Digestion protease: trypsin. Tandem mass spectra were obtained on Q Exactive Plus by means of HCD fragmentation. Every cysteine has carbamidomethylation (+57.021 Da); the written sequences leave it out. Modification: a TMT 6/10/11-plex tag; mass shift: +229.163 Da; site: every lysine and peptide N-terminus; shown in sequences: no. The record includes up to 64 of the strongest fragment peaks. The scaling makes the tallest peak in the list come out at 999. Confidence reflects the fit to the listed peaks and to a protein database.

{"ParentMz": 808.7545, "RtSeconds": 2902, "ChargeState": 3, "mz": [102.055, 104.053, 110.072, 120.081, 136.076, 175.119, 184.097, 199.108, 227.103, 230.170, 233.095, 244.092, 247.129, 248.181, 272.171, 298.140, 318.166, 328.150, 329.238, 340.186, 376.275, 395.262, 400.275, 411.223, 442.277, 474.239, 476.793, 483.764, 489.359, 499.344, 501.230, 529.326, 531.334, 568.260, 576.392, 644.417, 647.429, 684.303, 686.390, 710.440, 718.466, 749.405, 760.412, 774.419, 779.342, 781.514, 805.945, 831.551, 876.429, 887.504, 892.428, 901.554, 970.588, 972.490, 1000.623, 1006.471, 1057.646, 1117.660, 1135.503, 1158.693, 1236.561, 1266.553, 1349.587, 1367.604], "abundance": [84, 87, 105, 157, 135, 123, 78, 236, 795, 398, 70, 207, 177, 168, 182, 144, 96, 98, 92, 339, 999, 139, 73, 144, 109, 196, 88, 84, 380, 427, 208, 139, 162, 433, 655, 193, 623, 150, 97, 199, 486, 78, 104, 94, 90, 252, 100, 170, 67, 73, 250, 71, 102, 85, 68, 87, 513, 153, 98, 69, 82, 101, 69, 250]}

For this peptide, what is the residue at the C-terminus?
K = lysine.

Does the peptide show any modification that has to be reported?
Yes, it bears deamidation on N2 and oxidation on M4.

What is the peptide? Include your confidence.
EN[Deamidated]GM[Oxidation]TINEMTPELAASLK
Chance of being right: 0.98

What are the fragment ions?
376.275 (y1), 227.103 (internal PE), 576.392 (y3), 647.429 (y4), 1057.646 (y8), 718.466 (y5), 230.170 (whole tag), 489.359 (y2), 340.186 (internal PEL), 892.428 (b6), 1367.604 (b10), 199.108 (internal TP), 244.092 (internal NE), 474.239 (b2), 831.551 (y6), 411.223 (internal PELA), 529.326 (y8^2), 1266.553 (b9), 328.150 (internal TPE), 1135.503 (b8), 779.342 (b5), 104.053 (immonium M), 1006.471 (b7), 102.055 (immonium E), 233.095 (internal MT), 1349.587 (b10-H2O), 1158.693 (y9)

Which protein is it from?
ABC transporter substrate-binding protein (DQK91_16210, A0A6P1ZEA1), residues 280 to 297.

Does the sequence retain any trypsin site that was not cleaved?
No missed sites.